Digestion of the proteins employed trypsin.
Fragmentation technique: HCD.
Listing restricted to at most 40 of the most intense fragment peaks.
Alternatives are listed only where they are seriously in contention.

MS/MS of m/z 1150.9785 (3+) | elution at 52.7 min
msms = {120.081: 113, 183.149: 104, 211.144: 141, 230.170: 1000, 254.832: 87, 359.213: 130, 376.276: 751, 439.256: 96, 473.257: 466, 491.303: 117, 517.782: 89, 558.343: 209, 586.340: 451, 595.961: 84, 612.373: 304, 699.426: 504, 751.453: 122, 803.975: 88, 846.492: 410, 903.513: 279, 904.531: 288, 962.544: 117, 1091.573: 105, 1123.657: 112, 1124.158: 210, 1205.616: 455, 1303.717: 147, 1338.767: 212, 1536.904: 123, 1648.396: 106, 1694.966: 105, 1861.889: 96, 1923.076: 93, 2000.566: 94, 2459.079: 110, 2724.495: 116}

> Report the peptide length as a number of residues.
Residue count: 25.

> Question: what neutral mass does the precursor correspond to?
(m/z − 1.00728) × 3 = 3449.914 Da.

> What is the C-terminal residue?
K, that is, lysine.

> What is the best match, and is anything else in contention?
(tmt)-ENILFGMGNPLLDISAVVDK(tmt)DFLDK(tmt)
Conf.: almost certain, 99%

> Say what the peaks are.
* 376.276 = y1+
* 491.303 = y2+
* 751.453 = y4+
* 612.373 = y6++
* 1338.767 = y7+
* 1536.904 = y9+
* 1694.966 = y11+
* 904.531 = y12++
* 1923.076 = y13+
* 1123.657 = y16++
* 359.213 = b1+
* 473.257 = b2+
* 586.340 = b3+
* 699.426 = b4+
* 846.492 = b5+
* 903.513 = b6+
* 1091.573 = b8+
* 1205.616 = b9+
* 558.343 = a3+
* 183.149 = PL-CO internal
* 211.144 = PL internal
* 439.256 = PLLD internal
* 120.081 = Imm-F
* 230.170 = cleaved tag
* 1124.158 = y16++ isotope